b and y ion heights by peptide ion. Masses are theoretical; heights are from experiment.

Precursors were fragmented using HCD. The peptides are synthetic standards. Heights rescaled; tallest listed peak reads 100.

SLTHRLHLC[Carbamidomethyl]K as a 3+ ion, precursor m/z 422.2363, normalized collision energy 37
147.113	34	y1
201.123	28	b2
279.147	4	y4 2+
298.169	2	b5 2+
307.143	100	y2
413.739	6	y6 2+
420.228	24	y3
423.241	6	b7 2+
439.230	1	b4
482.269	20	y7 2+
532.793	28	y8 2+
557.286	7	y4
595.331	6	b5
670.370	6	y5
708.415	2	b6
826.472	10	y6
845.474	3	b7
963.531	2	y7

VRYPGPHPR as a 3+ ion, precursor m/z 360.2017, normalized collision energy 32
136.589	1	y2 2+
175.119	33	y1
205.119	5	y3 2+
210.124	2	b3 2+
253.645	12	y4 2+
256.177	19	b2
258.650	1	b4 2+
272.172	90	y2
282.156	2	y5 2+
287.161	5	b5 2+
330.682	8	y6 2+
335.687	2	b6 2+
404.217	3	b7 2+
409.231	29	y3
412.214	2	y7 2+
419.240	36	b3
490.265	6	y8 2+
506.283	21	y4
516.293	1	b4
563.305	17	y5
573.314	100	b5
660.358	6	y6
670.367	3	b6
807.426	1	b7
823.421	1	y7

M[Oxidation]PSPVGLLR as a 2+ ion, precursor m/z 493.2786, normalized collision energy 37
175.119	30	y1
245.095	41	b2
288.203	12	y2
327.719	21	y6 2+
332.127	8	b3
371.235	1	y7 2+
401.287	6	y3
419.761	2	y8 2+
458.309	71	y4
557.377	25	y5
654.430	100	y6
741.462	37	y7
838.515	28	y8

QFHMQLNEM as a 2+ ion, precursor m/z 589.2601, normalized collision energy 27
150.058	89	y1
279.101	36	y2
393.144	11	y3
393.192	9	b6 2+
413.193	22	b3
450.213	43	b7 2+
506.228	69	y4
514.735	33	b8 2+
544.234	32	b4
672.292	69	b5
785.376	100	b6
899.419	98	b7
902.386	8	y7
1028.462	62	b8

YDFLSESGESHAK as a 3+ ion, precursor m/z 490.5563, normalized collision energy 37
147.113	69	y1
218.150	35	y2
221.624	7	y4 2+
279.098	88	b2
314.656	11	y6 2+
355.209	41	y3
358.172	19	y7 2+
426.166	20	b3
442.241	58	y4
466.209	9	y9 2+
571.283	17	y5
628.305	64	y6
715.337	100	y7
844.380	29	y8
931.412	100	y9
1044.496	16	y10

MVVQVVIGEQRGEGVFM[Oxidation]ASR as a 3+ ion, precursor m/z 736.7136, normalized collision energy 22
175.119	2	y1
231.116	47	b2
330.185	16	b3
458.243	19	b4
557.312	25	b5
620.348	3	b11 2+
627.306	15	y11 2+
656.380	15	b6
691.828	13	y12 2+
720.338	75	y13 2+
769.464	7	b7
776.880	53	y14 2+
783.382	3	y7
826.415	100	y15 2+
875.949	69	y16 2+
939.978	63	y17 2+
989.512	52	y18 2+
1039.047	3	y19 2+

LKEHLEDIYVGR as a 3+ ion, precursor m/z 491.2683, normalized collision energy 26
175.119	15	y1
232.140	23	y2
242.186	7	b2
247.640	16	y4 2+
304.182	4	y5 2+
311.190	4	b5 2+
331.209	50	y3
361.695	15	y6 2+
375.711	24	b6 2+
433.224	56	b7 2+
482.759	22	y8 2+
489.766	32	b8 2+
494.272	100	y4
508.288	20	b4
551.288	14	y9 2+
571.298	23	b9 2+
615.809	30	y10 2+
679.857	49	y11 2+
722.383	39	y6
851.426	11	y7
865.441	23	b7
978.525	11	b8

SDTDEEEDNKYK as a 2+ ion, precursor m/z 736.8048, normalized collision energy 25
147.113	14	y1
203.066	19	b2
304.114	11	b3
310.176	20	y2
419.141	13	b4
527.738	6	y8 2+
548.183	14	b5
552.314	13	y4
585.251	11	y9 2+
635.775	100	y10 2+
667.341	9	y5
677.226	7	b6
693.289	8	y11 2+
796.384	21	y6
921.296	7	b8
925.426	29	y7
1054.469	22	y8
1169.496	12	y9
1270.543	6	y10
1326.497	7	b11

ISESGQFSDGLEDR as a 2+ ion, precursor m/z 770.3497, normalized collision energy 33
175.119	38	y1
201.123	27	b2
290.146	25	y2
330.166	6	b3
417.198	5	b4
419.188	19	y3
474.219	3	b5
532.273	6	y4
589.294	93	y5
602.278	3	b6
605.770	2	y11 2+
670.292	2	y12 2+
704.321	34	y6
713.808	1	y13 2+
749.346	2	b7
791.353	92	y7
938.421	100	y8
1008.427	1	b10
1066.480	19	y9
1123.501	54	y10
1210.533	58	y11
1339.576	21	y12
1426.608	24	y13

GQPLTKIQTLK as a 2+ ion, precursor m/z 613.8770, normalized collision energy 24
147.113	3	y1
186.087	18	b2
260.197	1	y2
283.140	1	b3
361.245	1	y3
396.224	2	b4
489.303	1	y4
497.272	1	b5
521.337	100	y9 2+
602.387	2	y5
730.482	4	y6
738.451	1	b7
831.530	8	y7
866.509	1	b8
944.614	2	y8
1041.667	32	y9
1080.641	1	b10